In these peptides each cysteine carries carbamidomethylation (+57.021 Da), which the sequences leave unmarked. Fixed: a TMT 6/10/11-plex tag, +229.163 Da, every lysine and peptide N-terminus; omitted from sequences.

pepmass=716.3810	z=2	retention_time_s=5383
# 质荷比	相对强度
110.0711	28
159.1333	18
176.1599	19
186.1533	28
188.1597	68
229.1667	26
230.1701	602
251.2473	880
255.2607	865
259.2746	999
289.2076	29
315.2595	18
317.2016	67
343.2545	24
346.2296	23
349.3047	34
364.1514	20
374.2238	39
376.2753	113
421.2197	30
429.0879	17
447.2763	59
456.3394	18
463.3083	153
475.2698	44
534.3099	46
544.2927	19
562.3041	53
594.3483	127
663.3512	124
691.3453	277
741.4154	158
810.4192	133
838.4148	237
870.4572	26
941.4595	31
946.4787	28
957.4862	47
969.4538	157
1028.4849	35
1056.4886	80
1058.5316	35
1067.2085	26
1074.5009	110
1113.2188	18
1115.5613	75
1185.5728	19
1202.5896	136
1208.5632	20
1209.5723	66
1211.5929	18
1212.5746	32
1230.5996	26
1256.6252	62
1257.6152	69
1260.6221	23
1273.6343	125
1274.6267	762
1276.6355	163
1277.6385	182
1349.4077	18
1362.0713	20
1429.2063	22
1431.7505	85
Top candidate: SGTSEFMSK
Confidence: 0.99
Could also be: none in contention
Modifications: only the fixed ones | Bond coverage: 8 of 8 | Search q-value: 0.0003 | Observed mass: 1430.747 Da
Annotated peaks: 376.2753 is y1, 463.3083 is y2, 594.3483 is y3, 741.4154 is y4, 870.4572 is y5, 957.4862 is y6, 1058.5316 is y7, 1115.5613 is y8, 317.2016 is b1, 374.2238 is b2, 475.2698 is b3, 562.3041 is b4, 691.3453 is b5, 838.4148 is b6, 969.4538 is b7, 1056.4886 is b8, 544.2927 is b4-H2O, 289.2076 is a1, 346.2296 is a2, 447.2763 is a3, 534.3099 is a4, 663.3512 is a5, 810.4192 is a6, 941.4595 is a7, 1028.4849 is a8, 1431.7505 is precursor, 364.1514 is internal SEF, 230.1701 is tag ion

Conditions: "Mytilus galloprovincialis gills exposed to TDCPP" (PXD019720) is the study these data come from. Species of origin: Mytilus galloprovincialis. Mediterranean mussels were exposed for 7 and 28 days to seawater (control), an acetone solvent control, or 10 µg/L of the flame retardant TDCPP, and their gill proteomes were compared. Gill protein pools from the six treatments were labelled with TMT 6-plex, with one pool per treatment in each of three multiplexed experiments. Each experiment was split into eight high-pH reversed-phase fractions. Recorded for this sample: run type: fraction series; material: gills; mixed conditions: control, solvent control (acetone) and TDCPP 10 µg/L at 7 and 28 days; extract: high pH reversed-phase peptide fraction; fraction: fraction 5. Enzyme: trypsin. The data come from LTQ Orbitrap Elite.